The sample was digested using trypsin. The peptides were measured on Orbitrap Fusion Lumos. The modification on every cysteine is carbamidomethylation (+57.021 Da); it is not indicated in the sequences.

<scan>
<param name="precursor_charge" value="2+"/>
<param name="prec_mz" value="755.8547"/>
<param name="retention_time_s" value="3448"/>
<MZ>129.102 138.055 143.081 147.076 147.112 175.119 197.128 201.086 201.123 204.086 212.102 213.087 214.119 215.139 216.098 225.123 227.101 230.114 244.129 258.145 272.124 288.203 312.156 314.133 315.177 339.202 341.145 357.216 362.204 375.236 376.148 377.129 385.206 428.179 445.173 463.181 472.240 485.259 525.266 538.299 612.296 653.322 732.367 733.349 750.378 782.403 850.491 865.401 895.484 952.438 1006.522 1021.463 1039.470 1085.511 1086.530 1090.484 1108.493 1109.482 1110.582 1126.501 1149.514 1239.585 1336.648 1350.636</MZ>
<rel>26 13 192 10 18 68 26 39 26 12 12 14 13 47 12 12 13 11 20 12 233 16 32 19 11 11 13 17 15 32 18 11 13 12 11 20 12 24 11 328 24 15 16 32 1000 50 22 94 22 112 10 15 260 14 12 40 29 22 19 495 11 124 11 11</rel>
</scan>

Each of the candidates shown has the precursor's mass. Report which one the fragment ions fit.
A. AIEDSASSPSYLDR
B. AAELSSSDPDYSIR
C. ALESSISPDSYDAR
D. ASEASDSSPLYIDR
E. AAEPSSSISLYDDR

B = AAELSSSDPDYSIR. Matched b and y ions: 4 for A, 15 for B, 1 for C, 3 for D and 4 for E.

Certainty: confident, 99%
Fragment matches:
  143.081 b2
  175.119 y1
  201.086 internal AE
  201.123 internal LS
  213.087 internal DP
  244.129 a3
  272.124 b3
  288.203 y2
  357.216 a4
  375.236 y3
  376.148 internal PDY
  377.129 internal SSSD
  385.206 b4
  463.181 internal PDYS
  472.240 b5
  538.299 y4
  653.322 y5
  732.367 y6-18
  733.349 y6-17
  750.378 y6
  865.401 y7
  952.438 y8
  1021.463 y9-18
  1039.470 y9
  1108.493 y10-18
  1109.482 y10-17
  1126.501 y10
  1239.585 y11